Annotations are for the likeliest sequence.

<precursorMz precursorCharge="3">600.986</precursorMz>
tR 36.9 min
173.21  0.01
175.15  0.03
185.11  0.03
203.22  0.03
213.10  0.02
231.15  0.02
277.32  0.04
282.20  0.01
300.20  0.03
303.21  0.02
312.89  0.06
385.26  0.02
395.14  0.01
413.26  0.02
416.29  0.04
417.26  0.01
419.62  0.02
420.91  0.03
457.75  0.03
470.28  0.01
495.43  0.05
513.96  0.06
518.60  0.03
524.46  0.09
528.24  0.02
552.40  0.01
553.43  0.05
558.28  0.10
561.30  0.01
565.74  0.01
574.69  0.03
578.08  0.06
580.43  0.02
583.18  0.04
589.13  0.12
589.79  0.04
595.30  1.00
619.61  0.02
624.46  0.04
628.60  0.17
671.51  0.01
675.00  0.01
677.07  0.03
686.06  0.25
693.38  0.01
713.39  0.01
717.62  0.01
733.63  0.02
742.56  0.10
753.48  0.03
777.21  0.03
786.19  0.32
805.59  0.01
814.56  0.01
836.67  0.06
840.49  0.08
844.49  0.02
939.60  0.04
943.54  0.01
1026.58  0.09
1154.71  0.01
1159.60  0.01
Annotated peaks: y1 (175.15), a2 (203.22), b2-H2O (213.10), b2 (231.15), y4++ (277.32), b3-H2O (300.20), y5++ (312.89), y3 (416.29), y3 isotope (417.26), y7++ (420.91), y9++ (513.96), y14+++ (524.46), y4 (553.43), y15+++ (558.28), y10++ (578.08), b11++ (589.13), p-H2O+++ (595.30), y5 (624.46), y11++ (628.60), y12-H2O++ (677.07), y12++ (686.06), y13++ (742.56), y6 (753.48), y14++ (786.19), y15++ (836.67), y7 (840.49), b8-H2O (844.49), y8 (939.60), y9 (1026.58), y10 (1154.71)
Putative peptide: ETSLDTKSVSEAHLKR, 99%
Modified residues: none | Chemical formula: C75H129N23O28 | Bonds covered: 14 of 15 | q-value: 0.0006 | Protein's organism: Pogona vitticeps | Observed mass: 1799.936 Da

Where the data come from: Derived from Pogona vitticeps. Proteolysis: trypsin. The data come from Orbitrap Fusion Lumos. Fragment m/z values are accurate only to about 0.5.